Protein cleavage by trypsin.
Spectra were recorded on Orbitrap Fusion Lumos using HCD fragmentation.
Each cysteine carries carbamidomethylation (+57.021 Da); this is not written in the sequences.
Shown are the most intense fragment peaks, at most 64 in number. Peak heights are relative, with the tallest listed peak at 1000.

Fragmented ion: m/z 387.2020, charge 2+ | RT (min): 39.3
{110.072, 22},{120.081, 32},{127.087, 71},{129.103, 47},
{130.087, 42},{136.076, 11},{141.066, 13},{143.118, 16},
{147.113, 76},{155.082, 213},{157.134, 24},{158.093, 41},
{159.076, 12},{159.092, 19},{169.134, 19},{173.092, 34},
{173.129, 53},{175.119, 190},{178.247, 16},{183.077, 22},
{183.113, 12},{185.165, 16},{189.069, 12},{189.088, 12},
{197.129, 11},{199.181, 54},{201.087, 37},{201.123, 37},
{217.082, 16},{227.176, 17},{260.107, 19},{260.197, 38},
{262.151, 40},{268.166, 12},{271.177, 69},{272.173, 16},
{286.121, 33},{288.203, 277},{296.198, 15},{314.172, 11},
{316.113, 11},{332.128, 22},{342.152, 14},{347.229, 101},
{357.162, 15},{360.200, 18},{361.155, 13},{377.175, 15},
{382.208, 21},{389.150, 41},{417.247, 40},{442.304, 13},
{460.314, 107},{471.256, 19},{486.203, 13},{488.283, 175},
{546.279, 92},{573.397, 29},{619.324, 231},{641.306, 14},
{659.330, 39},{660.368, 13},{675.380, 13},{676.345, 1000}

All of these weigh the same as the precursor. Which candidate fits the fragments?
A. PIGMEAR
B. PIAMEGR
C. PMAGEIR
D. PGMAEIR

D; PGMAEIR.

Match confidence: very high
Peak identities: a_2 127.087, b_2 155.082, y_1-NH3 158.093, int AE-CO 173.092, y_1 175.119, int AE-H2O 183.077, int GM 189.069, int AE 201.087, int GMA 260.107, y_2-NH3 271.177, b_3 286.121, y_2 288.203, int AEI 314.172, int MAE 332.128, b_4 357.162, int GMAE 389.150, y_3 417.247, y_4-NH3 471.256, b_5 486.203, y_4 488.283, y_5 619.324, y_6 676.345